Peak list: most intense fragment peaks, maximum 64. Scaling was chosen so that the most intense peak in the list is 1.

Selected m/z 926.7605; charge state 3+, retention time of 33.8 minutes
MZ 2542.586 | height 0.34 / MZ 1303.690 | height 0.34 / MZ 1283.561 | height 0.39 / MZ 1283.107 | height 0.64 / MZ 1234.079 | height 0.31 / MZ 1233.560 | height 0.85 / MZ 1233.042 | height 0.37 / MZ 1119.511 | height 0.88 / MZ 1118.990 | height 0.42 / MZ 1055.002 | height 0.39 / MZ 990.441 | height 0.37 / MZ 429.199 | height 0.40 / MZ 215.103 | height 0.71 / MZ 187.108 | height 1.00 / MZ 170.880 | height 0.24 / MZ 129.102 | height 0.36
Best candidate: DVVDLEEFDMHVNDKEFAEAAAQR
Match confidence: 0.60
Close rivals: none
Precursor neutral mass: 2777.260 Da
Annotation:
MZ 2542.586 | height 0.34 | ann ? / MZ 1303.690 | height 0.34 | ann ? / MZ 1283.561 | height 0.39 | ann ? / MZ 1283.107 | height 0.64 | ann ? / MZ 1234.079 | height 0.31 | ann ? / MZ 1233.560 | height 0.85 | ann ? / MZ 1233.042 | height 0.37 | ann y(21)(2+) / MZ 1119.511 | height 0.88 | ann ? / MZ 1118.990 | height 0.42 | ann y(19)(2+) / MZ 1055.002 | height 0.39 | ann ? / MZ 990.441 | height 0.37 | ann ? / MZ 429.199 | height 0.40 | ann b(4) / MZ 215.103 | height 0.71 | ann b(2) / MZ 187.108 | height 1.00 | ann a(2) / MZ 170.880 | height 0.24 | ann ? / MZ 129.102 | height 0.36 | ann ?

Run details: In terms of species, the sample is from Eubacterium maltosivorans. Sample conditions: material: cells; medium: basal medium with 2.5 g/L peptone and 2.5 g/L yeast extract; treatment: carnitine; dose: 20 mM; time: late exponential phase. Proteins were subjected to digestion with trypsin. Spectra were recorded on Orbitrap Exploris 480 using HCD fragmentation.